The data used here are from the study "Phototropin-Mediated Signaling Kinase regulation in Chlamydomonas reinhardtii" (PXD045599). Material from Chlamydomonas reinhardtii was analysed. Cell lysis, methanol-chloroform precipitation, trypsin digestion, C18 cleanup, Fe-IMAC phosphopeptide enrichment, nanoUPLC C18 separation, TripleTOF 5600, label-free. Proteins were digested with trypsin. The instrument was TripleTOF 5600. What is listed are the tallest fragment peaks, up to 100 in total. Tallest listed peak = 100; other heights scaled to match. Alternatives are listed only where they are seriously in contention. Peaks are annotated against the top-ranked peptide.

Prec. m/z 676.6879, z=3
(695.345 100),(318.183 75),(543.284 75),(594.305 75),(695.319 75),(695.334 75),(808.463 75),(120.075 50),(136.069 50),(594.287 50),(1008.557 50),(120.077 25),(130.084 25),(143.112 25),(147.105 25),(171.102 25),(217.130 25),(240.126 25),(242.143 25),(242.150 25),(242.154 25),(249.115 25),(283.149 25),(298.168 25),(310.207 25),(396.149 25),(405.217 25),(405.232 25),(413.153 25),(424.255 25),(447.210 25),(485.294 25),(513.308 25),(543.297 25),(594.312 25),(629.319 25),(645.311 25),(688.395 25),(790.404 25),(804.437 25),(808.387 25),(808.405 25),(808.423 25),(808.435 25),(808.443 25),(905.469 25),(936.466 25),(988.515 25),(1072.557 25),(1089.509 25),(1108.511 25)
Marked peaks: {"130.084": "y1-NH3", "242.150": "b3", "318.183": "y3", "405.217": "int. LYQ", "513.308": "b6", "594.287": "y5", "695.334": "y6", "790.404": "y7-H2O", "804.437": "b8", "808.423": "y7", "1089.509": "b11-H2O"}
Candidate peptides: {"AGLASLYQESSLLTFEGNK": "90%"}
Modifications: none
Monoisotopic mass: 2027.0211 Da
Precursor mass error: +10.2 ppm
Matched intensity: 23%
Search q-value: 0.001
Taxon: Chlamydomonas reinhardtii
Residues whose order the peaks leave open: A1-L3, A4-L6, Y7-Q8, E9-L12, F15-E16, G17-K19